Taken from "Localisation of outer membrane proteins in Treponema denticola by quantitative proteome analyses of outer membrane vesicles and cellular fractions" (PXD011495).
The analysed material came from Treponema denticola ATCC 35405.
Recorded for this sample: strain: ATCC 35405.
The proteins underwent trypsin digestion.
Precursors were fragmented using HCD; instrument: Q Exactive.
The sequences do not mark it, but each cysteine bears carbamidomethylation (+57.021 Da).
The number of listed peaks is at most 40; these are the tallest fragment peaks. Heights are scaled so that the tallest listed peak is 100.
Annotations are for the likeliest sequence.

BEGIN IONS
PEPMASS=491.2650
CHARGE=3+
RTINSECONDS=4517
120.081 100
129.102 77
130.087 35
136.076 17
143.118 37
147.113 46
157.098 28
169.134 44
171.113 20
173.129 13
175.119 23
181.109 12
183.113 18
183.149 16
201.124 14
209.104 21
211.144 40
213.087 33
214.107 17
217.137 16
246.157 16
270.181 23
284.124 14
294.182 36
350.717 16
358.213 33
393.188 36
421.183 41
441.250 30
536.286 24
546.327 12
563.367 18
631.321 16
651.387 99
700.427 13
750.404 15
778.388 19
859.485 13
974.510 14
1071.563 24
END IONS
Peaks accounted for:
- 147.11: y1
- 294.18: y2
- 441.25: y3
- 651.39: y5
- 859.49: y7
- 974.51: y8
- 1071.56: y9
- 536.29: y9(2+)
- 157.10: b2
- 270.18: b3
- 130.09: y1-NH3
- 129.10: a2
- 143.12: int. GL-CO
- 171.11: int. GL
- 181.11: int. AH-CO
- 183.15: int. PL-CO
- 209.10: int. AH
- 211.14: int. PL
- 213.09: int. PD
- 284.12: int. PDA
- 358.21: int. PLF
- 421.18: int. PDAH
- 631.32: int. PDAHPL
- 120.08: imm F
Putative IDs:
#1 VGLMPDAHPLFFK 0.99
PTMs: none | Chemical formula: C71H106N16O16S | Monoisotopic mass: 1470.7693 Da | Explained intensity: 73% | Protein: Coenzyme A disulfide reductase, putative (TDE_0153, Q73RD6) | Protein positions: 365-377 | Measured neutral mass: 1470.773 Da